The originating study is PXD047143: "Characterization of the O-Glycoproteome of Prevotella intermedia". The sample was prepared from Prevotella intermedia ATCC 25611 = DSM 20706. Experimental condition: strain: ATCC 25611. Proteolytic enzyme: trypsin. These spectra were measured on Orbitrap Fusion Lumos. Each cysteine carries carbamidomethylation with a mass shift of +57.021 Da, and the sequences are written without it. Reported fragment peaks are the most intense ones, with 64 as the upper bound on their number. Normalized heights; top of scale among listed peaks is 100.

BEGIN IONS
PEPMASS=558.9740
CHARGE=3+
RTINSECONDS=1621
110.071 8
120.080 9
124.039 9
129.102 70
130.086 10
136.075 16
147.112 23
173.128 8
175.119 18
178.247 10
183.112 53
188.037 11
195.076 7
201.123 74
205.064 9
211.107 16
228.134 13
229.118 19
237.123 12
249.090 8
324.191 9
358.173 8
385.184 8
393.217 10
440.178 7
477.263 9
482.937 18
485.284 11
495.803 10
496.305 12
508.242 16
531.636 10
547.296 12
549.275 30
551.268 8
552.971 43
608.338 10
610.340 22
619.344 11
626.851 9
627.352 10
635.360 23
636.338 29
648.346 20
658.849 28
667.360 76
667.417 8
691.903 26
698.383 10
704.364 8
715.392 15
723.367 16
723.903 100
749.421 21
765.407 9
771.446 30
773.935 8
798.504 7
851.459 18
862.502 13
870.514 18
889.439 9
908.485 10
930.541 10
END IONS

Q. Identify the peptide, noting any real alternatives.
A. EVLNNDKLIKDM(ox)VK (confident, 99%)

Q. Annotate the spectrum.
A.
mz,ion
147.11,y(1)
393.22,y(3)
508.24,y(4)
636.34,y(5)
749.42,y(6)
862.50,y(7)
495.80,y(8)++
610.34,y(10)++
667.36,y(11)++
723.90,y(12)++
482.94,y(12)+++
229.12,b(2)
129.10,y(1)-H2O
130.09,y(1)-NH3
798.50,y(7)-CH4SO
635.36,y(11)-CH4SO++
658.85,y(11)-NH3++
691.90,y(12)-CH4SO++
715.39,y(12)-NH3++
211.11,b(2)-H2O
324.19,b(3)-H2O
908.49,b(8)-H2O
201.12,a(2)
552.97,precursor-H2O+++
228.13,int. LN
358.17,int. NDK
496.31,y(8)++ isotope